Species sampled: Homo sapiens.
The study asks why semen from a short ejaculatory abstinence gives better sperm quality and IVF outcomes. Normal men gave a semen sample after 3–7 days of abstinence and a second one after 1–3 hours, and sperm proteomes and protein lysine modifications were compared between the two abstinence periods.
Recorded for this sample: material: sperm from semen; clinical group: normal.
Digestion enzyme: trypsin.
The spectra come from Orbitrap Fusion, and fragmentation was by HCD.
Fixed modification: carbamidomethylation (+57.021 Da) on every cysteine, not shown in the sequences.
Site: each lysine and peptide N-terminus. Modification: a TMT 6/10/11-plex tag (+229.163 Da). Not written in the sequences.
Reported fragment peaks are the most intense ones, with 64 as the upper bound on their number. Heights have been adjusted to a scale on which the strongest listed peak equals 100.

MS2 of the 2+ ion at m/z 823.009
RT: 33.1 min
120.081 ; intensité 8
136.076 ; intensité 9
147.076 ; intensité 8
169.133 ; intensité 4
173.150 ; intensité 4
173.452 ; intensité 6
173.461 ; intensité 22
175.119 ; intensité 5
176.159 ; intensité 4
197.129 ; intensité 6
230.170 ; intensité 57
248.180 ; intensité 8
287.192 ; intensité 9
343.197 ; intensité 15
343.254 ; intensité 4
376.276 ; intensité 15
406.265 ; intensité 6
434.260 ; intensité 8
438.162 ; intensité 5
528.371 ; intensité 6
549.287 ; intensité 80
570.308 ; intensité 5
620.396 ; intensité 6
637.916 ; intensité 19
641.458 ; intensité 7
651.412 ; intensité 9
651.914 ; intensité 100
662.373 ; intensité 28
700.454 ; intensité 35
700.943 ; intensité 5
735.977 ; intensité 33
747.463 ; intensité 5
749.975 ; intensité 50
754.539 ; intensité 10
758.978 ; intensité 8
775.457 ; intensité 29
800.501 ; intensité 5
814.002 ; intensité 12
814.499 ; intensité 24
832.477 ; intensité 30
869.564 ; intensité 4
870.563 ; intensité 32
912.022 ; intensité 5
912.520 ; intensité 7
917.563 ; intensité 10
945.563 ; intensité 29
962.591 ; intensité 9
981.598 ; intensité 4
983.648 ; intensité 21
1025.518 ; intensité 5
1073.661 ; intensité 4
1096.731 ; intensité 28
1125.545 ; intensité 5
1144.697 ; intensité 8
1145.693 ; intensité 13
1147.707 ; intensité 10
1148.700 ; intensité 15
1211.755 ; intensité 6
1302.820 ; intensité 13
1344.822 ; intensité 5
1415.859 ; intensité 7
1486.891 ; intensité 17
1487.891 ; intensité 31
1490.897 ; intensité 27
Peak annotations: 147.076 is y1 +Q, 343.197 is y3 +PV, 700.454 is y4 +K, 870.563 is y6 +GI, 983.648 is y7 +L, 1096.731 is y8 +I, 1211.755 is y9 +D, 287.192 is b1 +G, 434.260 is b2 +F, 549.287 is b3 +D, 662.373 is b4 +I, 775.457 is b5 +L, 832.477 is b6 +G, 945.563 is b7 +I, 1302.820 is b8 +K, 651.914 is b8²⁺, 749.975 is b10²⁺ +PV, 406.265 is a2, 747.463 is a5, 917.563 is a7, 814.002 is p-H2O²⁺, 814.499 is p-NH3²⁺, 169.133 is PV-CO internal, 197.129 is PV internal, 528.371 is GIK internal, 641.458 is LGIK internal, 120.081 is immonium F, 230.170 is cleaved tag
Interpretation: GFDILGIKPVQ
Match confidence: 0.99
Modifications: only the fixed ones
Calculated monoisotopic mass: 1644.0016 Da
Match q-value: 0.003
Source protein: Arginine--tRNA ligase, cytoplasmic (RARS1, P54136)
Location: 648-658
Species: Homo sapiens